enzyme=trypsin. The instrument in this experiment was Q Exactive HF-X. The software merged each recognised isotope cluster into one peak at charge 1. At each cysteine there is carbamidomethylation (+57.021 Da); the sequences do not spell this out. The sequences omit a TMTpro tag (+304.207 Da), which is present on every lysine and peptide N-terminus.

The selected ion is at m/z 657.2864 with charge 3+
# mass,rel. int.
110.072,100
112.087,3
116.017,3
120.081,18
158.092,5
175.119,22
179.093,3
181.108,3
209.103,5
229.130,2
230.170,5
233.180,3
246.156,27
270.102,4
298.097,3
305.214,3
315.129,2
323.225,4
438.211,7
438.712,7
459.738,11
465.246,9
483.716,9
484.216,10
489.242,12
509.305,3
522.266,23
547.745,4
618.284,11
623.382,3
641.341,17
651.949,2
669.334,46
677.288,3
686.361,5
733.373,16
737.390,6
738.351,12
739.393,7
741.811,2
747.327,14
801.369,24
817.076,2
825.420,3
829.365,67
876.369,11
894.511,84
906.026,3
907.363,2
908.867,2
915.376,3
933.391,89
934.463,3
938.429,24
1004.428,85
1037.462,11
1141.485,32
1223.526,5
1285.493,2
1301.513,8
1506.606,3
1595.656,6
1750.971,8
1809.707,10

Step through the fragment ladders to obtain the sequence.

Converting the precursor at m/z 657.2864 (3+) to neutral mass gives 1968.837 Da.

Reading the y ions from the C-terminus, with water plus a proton (19.018) as the start:
y1 175.119: +156.101 = R
y2 246.156: +71.037 = A
y4 489.242: +243.086 = a gap consistent with D + Q, or E + N, or G + W
y5 618.284: +129.042 = E
y6 747.327: +129.043 = E
y7 876.369: +129.042 = E
y8 933.391: +57.022 = G
y9 1004.428: +71.037 = A
y10 1141.485: +137.057 = H
y11 1301.513: +160.028 = C(+57.02)
Last y -> MH+ (whole peptide): 668.33 = a gap, not read here

Reading from the N-terminal end, the b series starts at a proton (1.007):
b1 465.246: +464.239 = C(+57.02) with the terminal +304.21
b2 522.266: +57.020 = G
b3 669.334: +147.068 = F
b4 829.365: +160.031 = C(+57.02)
b6 1037.462: +208.097 = a gap consistent with A + H
b? 1223.526: +186.064 = a gap consistent with W, or A + D, or E + G
b? 1595.656: +372.130 = a gap, not read here
From: last b ion; to: whole peptide (MH+ - H2O); difference: 356.18 = a gap, not read here

Given the precursor mass, the b ion at 1595.656 and the y ion at 489.242 break bonds that are 114.05 apart: N
Given the precursor mass, the b ion at 1595.656 and the y ion at 246.156 break bonds that are 129.04 apart: E

Peptide matched to the spectrum: CGFCHAGEEENEAR, computed mass 1968.838 Da.

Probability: 99%
Annotation: 110.072 -> imm(H) | 933.391 -> y8 | 1004.428 -> y9 | 829.365 -> b4 | 669.334 -> b3 | 1141.485 -> y10 | 246.156 -> y2 | 801.369 -> a4 | 522.266 -> b2 | 175.119 -> y1 | 120.081 -> imm(F) | 641.341 -> a3 | 747.327 -> y6 | 489.242 -> y4 | 618.284 -> y5 | 876.369 -> y7 | 1037.462 -> b6 | 484.216 -> b5^2+ 13C | 483.716 -> b5^2+ | 465.246 -> b1 | 1301.513 -> y11 | 1595.656 -> b11 | 1223.526 -> b8 | 209.103 -> int. HA | 158.092 -> y1-NH3 | 547.745 -> b7^2+ | 270.102 -> int. CH-CO | 915.376 -> y8-H2O | 305.214 -> whole tag | 112.087 -> imm(R-NH3) | 181.108 -> int. HA-CO | 298.097 -> int. CH | 315.129 -> int. NEA | 229.130 -> y2-NH3